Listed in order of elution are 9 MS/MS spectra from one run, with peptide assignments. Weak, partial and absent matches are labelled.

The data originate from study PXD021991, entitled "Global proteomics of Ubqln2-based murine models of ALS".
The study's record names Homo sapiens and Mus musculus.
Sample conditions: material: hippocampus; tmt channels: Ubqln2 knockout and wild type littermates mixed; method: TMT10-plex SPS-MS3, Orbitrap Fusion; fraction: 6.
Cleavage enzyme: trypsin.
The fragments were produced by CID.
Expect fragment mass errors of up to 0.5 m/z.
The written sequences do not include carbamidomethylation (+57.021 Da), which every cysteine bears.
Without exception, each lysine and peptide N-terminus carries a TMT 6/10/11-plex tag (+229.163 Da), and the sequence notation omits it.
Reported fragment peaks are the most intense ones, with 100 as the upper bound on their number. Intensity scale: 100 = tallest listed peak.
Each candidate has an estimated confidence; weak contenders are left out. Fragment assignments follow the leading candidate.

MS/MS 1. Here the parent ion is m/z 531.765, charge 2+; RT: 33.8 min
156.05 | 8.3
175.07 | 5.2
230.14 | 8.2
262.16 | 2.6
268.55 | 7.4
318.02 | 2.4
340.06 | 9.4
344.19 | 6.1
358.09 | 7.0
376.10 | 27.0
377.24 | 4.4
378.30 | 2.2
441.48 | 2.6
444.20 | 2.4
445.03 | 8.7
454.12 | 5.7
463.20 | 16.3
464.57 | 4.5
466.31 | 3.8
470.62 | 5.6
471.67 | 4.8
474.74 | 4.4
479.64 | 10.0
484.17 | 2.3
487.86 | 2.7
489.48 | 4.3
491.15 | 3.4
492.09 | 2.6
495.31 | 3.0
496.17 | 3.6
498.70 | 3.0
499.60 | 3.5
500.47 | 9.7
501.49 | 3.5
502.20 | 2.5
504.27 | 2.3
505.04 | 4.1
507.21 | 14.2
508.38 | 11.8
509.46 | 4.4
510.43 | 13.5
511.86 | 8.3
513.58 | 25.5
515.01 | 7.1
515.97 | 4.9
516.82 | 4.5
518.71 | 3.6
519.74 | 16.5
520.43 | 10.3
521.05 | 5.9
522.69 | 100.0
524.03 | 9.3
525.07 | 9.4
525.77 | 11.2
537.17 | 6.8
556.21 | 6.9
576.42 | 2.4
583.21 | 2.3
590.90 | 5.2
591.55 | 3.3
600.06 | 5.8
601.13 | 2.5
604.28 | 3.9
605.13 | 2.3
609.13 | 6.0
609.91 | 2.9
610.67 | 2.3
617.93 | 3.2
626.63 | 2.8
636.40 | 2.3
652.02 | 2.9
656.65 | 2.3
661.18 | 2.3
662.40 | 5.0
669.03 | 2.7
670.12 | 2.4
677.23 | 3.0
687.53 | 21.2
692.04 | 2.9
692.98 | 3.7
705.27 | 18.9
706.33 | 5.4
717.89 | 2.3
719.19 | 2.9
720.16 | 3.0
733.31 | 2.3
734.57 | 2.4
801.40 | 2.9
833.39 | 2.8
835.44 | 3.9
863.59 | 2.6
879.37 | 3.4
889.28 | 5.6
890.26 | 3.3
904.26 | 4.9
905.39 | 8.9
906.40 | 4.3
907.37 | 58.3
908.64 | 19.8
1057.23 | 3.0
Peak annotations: nothing assigned
Ranking: unknown

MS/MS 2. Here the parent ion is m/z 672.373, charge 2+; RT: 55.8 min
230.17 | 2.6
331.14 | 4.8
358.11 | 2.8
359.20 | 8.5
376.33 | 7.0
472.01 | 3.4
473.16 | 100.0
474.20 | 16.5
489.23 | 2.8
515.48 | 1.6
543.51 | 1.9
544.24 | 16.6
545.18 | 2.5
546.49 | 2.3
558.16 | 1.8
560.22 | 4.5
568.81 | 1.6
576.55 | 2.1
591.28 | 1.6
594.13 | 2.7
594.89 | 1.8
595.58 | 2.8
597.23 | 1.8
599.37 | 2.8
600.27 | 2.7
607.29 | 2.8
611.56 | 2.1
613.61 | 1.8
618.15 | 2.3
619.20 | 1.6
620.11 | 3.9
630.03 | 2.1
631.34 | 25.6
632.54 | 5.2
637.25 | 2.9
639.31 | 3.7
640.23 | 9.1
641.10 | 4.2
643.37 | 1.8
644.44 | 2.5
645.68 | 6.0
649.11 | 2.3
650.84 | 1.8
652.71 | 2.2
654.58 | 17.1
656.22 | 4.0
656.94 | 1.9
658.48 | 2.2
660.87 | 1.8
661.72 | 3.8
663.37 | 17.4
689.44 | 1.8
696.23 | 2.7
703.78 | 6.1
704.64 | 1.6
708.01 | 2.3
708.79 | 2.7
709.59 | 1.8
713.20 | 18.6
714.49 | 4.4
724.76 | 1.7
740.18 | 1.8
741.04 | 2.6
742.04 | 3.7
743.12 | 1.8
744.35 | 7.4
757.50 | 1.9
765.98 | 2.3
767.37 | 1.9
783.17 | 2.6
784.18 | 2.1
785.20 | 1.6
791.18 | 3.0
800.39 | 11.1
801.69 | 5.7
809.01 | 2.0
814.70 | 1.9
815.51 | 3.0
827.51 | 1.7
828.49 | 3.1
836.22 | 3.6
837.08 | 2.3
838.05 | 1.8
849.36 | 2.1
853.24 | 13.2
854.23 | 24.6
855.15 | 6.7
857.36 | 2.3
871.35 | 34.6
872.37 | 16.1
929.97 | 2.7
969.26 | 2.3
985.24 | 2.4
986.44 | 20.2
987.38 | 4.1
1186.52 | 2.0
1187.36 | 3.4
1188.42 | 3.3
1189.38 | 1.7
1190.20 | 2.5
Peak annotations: nothing assigned
Ranking: no peptide assigned

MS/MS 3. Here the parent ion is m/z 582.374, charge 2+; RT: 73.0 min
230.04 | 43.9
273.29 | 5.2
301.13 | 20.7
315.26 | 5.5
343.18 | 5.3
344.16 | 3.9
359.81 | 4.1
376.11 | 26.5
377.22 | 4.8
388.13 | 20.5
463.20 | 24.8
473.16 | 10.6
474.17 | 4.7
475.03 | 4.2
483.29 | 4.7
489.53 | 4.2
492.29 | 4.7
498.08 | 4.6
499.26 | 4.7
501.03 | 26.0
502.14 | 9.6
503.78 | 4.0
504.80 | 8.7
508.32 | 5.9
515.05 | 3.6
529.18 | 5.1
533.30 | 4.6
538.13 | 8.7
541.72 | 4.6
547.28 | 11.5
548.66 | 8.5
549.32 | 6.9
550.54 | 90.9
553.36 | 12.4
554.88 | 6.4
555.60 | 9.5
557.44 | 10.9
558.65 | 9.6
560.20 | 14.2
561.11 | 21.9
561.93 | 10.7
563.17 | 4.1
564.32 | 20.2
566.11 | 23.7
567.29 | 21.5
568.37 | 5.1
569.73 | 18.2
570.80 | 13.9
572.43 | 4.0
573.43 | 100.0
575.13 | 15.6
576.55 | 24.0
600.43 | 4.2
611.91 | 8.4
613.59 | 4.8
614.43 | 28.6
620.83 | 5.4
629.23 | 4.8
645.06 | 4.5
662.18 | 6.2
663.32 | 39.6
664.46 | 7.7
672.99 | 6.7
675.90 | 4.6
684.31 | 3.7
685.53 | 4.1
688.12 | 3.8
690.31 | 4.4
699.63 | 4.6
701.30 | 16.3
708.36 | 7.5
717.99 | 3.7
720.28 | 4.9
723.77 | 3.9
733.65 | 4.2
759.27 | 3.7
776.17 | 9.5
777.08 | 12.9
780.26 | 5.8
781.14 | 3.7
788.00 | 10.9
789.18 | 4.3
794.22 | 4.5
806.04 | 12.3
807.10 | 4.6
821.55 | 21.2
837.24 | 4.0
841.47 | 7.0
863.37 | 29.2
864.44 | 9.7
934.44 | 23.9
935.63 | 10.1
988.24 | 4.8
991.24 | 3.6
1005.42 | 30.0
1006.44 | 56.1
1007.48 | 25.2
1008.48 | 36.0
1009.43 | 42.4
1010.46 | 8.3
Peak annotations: y1 +K at 376.11, y2 +S at 463.20, y3 +S at 550.54, y4 +L at 663.32, y6 +SL at 863.37, b1 +A at 301.13, b2 +S at 388.13, b3 +L at 501.03, b4 +L at 614.43, b5 +S at 701.30, y3-NH3 at 533.30, b3-H2O at 483.29, a3 at 473.16, parent-H2O++ at 573.43, y1 isotope at 377.22, b3 isotope at 502.14, y4 isotope at 664.46, y6 isotope at 864.44
Ranking: {"ASLLSSK": "medium"}

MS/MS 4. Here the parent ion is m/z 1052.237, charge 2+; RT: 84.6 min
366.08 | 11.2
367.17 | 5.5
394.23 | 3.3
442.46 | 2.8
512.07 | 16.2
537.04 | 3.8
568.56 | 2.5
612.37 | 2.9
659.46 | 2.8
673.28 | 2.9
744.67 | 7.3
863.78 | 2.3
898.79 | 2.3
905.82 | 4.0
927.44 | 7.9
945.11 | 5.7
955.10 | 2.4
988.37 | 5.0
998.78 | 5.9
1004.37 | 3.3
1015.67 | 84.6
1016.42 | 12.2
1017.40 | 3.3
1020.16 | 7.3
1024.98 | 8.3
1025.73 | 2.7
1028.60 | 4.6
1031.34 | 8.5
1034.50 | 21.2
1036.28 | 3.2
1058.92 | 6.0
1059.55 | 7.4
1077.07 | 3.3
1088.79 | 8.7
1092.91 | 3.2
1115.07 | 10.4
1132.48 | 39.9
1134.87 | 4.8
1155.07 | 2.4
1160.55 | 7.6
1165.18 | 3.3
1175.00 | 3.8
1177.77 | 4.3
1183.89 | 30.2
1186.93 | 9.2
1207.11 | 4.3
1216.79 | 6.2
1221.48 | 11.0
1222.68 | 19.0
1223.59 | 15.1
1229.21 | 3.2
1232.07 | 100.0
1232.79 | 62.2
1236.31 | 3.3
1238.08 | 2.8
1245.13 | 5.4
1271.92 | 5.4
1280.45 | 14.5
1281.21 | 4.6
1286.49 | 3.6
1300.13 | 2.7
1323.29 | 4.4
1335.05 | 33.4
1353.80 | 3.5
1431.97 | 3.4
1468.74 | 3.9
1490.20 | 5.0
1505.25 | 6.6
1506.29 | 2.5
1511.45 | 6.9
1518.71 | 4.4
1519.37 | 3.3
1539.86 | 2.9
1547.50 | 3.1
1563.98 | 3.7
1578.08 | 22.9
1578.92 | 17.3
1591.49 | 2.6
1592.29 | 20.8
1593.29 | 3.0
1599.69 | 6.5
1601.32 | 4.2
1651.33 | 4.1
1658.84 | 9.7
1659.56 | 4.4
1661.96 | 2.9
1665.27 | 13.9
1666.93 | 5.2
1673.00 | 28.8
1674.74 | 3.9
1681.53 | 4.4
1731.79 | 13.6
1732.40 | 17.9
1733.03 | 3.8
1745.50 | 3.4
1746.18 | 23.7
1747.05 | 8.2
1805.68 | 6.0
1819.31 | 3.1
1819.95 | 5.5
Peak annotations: nothing assigned
Ranking: unidentified

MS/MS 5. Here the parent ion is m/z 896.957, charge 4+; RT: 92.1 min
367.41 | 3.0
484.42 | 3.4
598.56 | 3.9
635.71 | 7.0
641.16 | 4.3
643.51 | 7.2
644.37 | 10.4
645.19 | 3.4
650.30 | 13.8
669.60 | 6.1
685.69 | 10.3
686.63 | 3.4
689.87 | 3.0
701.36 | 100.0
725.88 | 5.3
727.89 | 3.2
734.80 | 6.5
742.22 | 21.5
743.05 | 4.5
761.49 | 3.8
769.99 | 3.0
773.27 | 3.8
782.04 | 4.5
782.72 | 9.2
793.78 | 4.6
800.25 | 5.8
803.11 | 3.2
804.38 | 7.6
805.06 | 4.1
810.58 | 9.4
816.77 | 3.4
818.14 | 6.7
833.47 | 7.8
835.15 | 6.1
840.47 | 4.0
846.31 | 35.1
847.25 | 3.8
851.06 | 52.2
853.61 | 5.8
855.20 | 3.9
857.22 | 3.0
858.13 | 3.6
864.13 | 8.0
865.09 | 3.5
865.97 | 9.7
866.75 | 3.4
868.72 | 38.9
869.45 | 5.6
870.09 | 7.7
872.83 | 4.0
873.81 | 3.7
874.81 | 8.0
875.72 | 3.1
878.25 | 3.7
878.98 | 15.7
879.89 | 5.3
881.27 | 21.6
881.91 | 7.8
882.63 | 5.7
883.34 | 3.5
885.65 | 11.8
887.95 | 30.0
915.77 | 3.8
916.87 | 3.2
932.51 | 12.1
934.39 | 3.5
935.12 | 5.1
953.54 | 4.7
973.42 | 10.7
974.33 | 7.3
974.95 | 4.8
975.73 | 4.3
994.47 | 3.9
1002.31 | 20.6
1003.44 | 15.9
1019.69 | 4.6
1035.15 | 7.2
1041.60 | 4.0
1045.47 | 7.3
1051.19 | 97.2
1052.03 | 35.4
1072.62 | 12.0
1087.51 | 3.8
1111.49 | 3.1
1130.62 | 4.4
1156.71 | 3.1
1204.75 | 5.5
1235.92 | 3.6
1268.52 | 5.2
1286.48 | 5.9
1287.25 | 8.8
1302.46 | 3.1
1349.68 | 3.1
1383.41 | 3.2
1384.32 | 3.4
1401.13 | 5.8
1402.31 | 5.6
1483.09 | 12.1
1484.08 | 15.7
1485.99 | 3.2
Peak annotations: nothing assigned
Ranking: unknown

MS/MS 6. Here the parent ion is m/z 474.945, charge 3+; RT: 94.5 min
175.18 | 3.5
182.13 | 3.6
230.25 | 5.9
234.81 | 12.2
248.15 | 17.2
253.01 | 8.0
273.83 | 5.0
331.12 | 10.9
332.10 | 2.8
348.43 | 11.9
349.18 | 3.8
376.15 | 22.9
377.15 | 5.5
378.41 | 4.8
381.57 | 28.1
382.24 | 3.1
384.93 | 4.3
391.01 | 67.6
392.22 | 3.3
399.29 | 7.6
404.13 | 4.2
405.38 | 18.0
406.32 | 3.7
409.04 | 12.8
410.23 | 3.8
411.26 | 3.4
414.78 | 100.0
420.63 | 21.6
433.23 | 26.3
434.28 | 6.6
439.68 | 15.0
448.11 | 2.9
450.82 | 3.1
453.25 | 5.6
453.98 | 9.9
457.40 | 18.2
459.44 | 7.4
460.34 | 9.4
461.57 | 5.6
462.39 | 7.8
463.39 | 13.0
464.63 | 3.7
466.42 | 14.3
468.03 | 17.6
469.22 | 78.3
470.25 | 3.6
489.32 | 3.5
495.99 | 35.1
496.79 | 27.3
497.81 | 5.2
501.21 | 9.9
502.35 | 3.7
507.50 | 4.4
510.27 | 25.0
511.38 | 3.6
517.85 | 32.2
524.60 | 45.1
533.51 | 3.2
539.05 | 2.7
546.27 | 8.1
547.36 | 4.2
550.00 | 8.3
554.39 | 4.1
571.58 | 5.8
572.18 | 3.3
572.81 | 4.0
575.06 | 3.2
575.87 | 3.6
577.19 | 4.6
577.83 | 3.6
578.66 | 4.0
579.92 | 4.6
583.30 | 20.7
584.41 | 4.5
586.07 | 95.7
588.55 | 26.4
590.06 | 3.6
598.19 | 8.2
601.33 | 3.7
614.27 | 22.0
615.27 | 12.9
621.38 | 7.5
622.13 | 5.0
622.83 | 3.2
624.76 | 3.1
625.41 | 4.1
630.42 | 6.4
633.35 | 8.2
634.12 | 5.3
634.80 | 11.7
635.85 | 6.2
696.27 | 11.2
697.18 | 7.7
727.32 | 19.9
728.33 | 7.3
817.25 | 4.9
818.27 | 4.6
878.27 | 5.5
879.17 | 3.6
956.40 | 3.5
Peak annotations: nothing assigned
Ranking: unknown

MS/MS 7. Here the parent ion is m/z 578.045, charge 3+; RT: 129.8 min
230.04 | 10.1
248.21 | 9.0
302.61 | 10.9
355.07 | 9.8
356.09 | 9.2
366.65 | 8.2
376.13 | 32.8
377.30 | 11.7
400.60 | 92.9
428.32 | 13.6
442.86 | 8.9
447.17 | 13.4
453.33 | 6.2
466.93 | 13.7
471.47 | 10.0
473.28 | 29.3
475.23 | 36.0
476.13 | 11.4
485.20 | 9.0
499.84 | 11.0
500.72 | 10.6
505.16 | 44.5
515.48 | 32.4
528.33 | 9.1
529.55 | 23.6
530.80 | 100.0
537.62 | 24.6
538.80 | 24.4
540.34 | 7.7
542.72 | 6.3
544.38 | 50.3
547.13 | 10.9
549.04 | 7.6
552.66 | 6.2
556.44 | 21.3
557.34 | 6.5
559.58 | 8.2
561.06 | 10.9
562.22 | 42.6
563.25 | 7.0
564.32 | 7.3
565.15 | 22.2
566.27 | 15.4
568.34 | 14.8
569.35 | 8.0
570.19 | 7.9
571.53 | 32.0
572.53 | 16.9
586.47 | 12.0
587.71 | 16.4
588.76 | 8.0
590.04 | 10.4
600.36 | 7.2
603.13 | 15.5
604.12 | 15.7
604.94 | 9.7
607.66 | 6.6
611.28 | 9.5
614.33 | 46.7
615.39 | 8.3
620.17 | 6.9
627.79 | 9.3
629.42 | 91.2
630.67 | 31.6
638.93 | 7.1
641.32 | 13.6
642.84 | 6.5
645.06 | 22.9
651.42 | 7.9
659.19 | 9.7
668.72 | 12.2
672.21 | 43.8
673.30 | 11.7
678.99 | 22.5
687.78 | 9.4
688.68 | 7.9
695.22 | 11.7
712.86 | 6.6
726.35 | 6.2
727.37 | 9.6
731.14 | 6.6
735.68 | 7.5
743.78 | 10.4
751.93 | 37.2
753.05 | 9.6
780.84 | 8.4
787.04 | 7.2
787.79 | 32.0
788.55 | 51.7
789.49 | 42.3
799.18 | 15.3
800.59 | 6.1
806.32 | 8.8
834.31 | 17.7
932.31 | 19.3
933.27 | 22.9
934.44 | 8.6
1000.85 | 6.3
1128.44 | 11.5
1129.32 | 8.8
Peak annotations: y1 +K at 376.13, y2 +V at 475.23, y3 +E at 604.12, y5++ +VK at 530.80, y7++ +TV at 630.67, b4 at 672.21, b6++ +VK at 565.15, b7++ +E at 629.42, b8++ +V at 678.99, y1 isotope at 377.30, y2 isotope at 476.13, b4 isotope at 673.30
Ranking: {"LETVVKEVK": "low"}

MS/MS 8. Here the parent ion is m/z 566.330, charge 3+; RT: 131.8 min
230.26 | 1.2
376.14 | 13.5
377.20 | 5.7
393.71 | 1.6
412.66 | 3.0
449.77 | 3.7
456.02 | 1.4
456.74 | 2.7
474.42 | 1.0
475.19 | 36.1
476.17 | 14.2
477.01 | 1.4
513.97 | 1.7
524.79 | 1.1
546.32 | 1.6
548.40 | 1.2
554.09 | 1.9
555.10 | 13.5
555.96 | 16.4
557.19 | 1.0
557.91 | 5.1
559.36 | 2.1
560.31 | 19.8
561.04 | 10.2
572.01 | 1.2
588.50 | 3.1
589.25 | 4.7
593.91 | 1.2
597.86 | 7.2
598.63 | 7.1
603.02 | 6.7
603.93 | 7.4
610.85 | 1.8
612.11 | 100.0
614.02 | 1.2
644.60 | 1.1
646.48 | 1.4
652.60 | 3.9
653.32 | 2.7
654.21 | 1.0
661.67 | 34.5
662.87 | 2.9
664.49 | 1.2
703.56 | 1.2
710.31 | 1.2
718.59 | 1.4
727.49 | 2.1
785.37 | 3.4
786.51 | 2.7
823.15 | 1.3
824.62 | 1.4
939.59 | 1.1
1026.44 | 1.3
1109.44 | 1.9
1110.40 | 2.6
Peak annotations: nothing assigned
Ranking: unidentified

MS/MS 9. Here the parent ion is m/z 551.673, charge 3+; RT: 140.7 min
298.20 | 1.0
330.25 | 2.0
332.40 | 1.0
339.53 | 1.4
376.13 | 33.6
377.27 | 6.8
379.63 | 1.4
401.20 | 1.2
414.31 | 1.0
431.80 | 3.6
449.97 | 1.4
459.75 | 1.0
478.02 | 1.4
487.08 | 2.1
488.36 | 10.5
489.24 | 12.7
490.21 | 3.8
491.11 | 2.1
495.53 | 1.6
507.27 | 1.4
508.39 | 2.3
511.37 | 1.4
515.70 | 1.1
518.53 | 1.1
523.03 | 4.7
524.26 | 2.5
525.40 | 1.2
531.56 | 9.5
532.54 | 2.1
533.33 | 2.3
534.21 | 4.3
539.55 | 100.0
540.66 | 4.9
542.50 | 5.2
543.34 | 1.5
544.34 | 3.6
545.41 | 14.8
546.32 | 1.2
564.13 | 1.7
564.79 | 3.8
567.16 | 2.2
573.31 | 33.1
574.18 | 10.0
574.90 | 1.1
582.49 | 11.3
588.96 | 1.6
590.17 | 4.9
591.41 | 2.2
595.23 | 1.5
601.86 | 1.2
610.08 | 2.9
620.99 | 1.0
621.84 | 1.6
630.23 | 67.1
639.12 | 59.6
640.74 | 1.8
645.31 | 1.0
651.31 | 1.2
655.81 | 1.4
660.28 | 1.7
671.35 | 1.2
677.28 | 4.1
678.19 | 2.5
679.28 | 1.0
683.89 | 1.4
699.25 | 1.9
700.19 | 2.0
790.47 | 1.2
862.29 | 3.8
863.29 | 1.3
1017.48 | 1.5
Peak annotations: nothing assigned
Ranking: not identified